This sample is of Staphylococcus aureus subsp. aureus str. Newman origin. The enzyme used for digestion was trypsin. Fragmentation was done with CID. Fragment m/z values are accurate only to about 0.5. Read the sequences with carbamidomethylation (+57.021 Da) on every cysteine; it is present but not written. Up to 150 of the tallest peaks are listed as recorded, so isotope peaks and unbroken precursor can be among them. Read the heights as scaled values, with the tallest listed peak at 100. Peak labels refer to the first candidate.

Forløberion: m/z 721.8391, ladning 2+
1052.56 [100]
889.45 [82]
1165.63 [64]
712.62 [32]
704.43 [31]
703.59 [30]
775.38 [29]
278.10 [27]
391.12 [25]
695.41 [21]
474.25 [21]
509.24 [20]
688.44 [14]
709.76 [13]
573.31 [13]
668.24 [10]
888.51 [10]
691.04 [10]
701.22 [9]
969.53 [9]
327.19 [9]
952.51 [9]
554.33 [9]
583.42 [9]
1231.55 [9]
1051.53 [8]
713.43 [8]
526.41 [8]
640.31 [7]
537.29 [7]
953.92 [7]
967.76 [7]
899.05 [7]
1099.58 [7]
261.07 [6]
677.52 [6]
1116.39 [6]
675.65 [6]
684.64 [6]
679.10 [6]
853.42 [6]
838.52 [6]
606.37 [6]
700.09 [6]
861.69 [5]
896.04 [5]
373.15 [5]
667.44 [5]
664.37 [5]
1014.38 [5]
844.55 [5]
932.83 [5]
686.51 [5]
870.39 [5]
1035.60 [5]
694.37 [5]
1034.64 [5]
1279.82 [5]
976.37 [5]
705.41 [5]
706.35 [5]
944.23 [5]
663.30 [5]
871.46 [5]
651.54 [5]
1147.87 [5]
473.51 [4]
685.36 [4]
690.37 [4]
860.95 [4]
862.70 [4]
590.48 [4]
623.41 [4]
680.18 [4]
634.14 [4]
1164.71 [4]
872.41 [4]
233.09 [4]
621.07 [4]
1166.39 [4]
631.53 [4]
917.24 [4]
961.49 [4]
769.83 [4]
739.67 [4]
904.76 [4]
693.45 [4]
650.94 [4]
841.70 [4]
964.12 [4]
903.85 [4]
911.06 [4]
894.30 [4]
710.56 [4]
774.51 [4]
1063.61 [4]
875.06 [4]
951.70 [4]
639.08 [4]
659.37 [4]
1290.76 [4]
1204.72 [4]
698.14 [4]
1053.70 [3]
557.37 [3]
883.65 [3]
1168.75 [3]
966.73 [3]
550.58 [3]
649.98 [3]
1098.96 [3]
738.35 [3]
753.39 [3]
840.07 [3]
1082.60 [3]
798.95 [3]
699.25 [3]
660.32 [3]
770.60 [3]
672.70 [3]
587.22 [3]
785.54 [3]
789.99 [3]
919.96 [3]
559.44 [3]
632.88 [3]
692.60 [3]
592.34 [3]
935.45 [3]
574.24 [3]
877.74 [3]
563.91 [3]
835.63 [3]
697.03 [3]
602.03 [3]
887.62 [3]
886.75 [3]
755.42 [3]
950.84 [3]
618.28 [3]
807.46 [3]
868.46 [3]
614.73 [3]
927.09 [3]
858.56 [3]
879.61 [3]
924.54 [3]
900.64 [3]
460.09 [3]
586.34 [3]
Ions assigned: 261.07 (b2-NH3) | 278.10 (b2) | 327.19 (y3) | 391.12 (b3) | 474.25 (y4) | 537.29 (b4-NH3) | 554.33 (b4) | 573.31 (y5) | 574.24 (y5 13C) | 583.42 (y10++) | 668.24 (b5) | 688.44 (y6) | 712.62 (precursor-H2O++) | 738.35 (b6-NH3) | 755.42 (b6) | 775.38 (y7) | 870.39 (b7) | 889.45 (y8) | 952.51 (b8-NH3) | 969.53 (b8) | 1052.56 (y9) | 1053.70 (y9 13C) | 1165.63 (y10) | 1231.55 (b10)
Proposed peptide: YNLYNSDVFDGK(+8.01)
Certainty: very high
Modified residues: a heavy SILAC label on K12 | Calculated mass: 1441.6605 Da | Mass error: +2.2 ppm | Matched intensity: 44% | Bonds covered: 9 of 11 | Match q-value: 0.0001 | Source protein: Enterotoxin type A (sea, A0A0H3KHN8) | Location: 191-202 | Taxon: Staphylococcus aureus | Residues whose order the peaks leave open: Y1-N2, G11-K12